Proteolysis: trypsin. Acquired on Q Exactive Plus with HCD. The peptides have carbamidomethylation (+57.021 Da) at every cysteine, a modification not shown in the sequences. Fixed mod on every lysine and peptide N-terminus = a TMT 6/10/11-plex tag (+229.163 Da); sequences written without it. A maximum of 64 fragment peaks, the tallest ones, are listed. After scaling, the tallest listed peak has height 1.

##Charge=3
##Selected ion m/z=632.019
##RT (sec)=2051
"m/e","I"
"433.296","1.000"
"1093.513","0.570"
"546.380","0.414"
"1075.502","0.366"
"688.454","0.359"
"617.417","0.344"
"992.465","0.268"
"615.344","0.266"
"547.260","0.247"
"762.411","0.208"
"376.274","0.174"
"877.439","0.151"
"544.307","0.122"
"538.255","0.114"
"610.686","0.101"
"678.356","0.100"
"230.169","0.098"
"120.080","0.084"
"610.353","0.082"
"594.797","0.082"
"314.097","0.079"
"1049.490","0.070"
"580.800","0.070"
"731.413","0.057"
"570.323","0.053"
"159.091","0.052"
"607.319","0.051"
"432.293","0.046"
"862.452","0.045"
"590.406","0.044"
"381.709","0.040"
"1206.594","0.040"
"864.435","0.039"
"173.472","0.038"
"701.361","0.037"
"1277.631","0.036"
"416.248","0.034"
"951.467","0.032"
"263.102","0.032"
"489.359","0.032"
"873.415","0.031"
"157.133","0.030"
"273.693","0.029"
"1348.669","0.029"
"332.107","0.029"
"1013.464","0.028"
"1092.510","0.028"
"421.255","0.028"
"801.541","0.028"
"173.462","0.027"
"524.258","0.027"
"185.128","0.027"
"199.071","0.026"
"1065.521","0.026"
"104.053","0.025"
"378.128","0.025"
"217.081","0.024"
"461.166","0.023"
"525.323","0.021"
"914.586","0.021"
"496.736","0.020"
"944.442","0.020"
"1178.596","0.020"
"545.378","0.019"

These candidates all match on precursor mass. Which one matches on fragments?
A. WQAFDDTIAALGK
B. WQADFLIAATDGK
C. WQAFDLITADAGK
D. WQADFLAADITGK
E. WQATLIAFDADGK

Candidate A: WQAFDDTIAALGK.

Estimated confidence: almost certain
Peak annotations:
| m/z | ion |
|---|---|
| 433.296 | y2 |
| 1093.513 | b7 |
| 546.380 | y3 |
| 1075.502 | b7-H2O |
| 688.454 | y5 |
| 617.417 | y4 |
| 992.465 | b6 |
| 615.344 | b3 |
| 762.411 | b4 |
| 376.274 | y1 |
| 877.439 | b5 |
| 544.307 | b2 |
| 230.169 | tag ion |
| 120.080 | imm(F) |
| 314.097 | internal DDT-H2O |
| 159.091 | imm(W) |
| 1206.594 | b8 |
| 1277.631 | b9 |
| 416.248 | b1 |
| 263.102 | internal FD |
| 157.133 | internal IA-CO |
| 273.693 | y3++ |
| 1348.669 | b10 |
| 332.107 | internal DDT |
| 801.541 | y6 |
| 185.128 | internal IA |
| 199.071 | internal DT-H2O |
| 1065.521 | a7 |
| 378.128 | internal FDD |
| 217.081 | internal DT |
| 1178.596 | a8 |